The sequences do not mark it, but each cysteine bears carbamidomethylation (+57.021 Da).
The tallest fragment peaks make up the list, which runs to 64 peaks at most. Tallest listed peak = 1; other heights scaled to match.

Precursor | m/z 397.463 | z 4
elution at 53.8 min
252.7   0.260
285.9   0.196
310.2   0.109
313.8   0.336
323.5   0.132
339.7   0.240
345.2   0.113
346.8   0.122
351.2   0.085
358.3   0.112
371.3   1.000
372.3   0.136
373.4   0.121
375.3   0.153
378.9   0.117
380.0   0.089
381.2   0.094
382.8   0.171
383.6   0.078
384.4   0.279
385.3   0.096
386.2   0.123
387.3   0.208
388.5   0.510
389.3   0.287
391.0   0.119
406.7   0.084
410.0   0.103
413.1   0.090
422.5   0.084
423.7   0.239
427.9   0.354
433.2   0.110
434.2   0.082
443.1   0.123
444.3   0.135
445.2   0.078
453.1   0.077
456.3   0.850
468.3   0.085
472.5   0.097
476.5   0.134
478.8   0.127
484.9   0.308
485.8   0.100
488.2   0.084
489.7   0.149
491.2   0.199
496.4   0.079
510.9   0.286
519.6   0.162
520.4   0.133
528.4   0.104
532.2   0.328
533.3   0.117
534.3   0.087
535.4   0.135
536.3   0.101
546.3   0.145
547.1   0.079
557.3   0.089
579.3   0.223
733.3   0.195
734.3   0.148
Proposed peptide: VWFVSNIDGTHIAK
Assignment confidence: 99%
Modified residues: none; Molecular formula: C74H111N19O20; Theoretical neutral mass: 1585.8253 Da; Matched intensity: 28%; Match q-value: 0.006
Fragment matches: y6^2 at 313.8 | y7^2 at 371.3 | b7^2 at 423.7 | y8^2 at 427.9 | b3 at 433.2 | y4 at 468.3 | y9^2 at 484.9 | y10^2 at 528.4 | b4 at 532.2 | b4 iso1 at 533.3 | b6 at 733.3

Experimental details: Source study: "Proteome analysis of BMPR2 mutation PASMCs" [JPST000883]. Taxonomy: Mus musculus. Conditions of this sample: material: pulmonary artery smooth muscle cells; treatment: hypoxia. Proteins were proteolysed with trypsin. Data acquired on Orbitrap Fusion ETD. Expect fragment mass errors of up to 0.5 m/z.